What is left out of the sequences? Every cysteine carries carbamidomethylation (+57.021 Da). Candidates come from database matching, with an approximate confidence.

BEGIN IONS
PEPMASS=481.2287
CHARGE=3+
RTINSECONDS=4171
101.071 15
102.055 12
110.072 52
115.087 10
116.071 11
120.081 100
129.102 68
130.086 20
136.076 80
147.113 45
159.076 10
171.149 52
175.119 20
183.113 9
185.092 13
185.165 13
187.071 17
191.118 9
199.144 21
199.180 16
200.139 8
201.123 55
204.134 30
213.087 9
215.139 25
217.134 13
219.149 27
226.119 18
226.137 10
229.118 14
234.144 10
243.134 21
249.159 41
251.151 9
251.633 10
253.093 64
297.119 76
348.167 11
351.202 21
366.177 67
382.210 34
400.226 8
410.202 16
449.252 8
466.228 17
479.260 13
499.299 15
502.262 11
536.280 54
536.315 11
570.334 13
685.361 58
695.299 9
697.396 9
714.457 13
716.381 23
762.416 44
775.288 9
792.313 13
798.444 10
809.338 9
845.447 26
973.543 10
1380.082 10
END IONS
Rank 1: DHLIGPNDNDFGK
Confidence: confident, 99%
Modified residues: none
Formula: C62H92N18O22
Calculated monoisotopic mass: 1440.6634 Da
Share of listed intensity explained: 40%
Bonds covered: 10 of 12
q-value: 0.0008
Protein: Zinc finger CCCH domain-containing protein 7A (ZC3H7A, Q8IWR0)
Precursor neutral mass: 1440.664 Da
Order not fixed by the main ion series: D1-H2, D8-N9
Explained peaks: 110.072 imm(H), 120.081 imm(F), 129.102 y1-H2O, 130.086 y1-NH3, 147.113 y1, 204.134 y2, 253.093 b2, 348.167 b3-H2O, 351.202 y3, 366.177 b3, 382.210 internal IGPN, 466.228 y4, 479.260 b4, 536.280 b5, 695.299 y6, 792.313 y7-NH3, 809.338 y7

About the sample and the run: In terms of species, the sample is from Homo sapiens. The sample: material: brain; extract: sarkosyl-insoluble fraction; clinical group: Parkinson's disease; method: label-free LC-MS/MS, Q Exactive Plus. The protease here was trypsin. The technique used to fragment the peptides was HCD.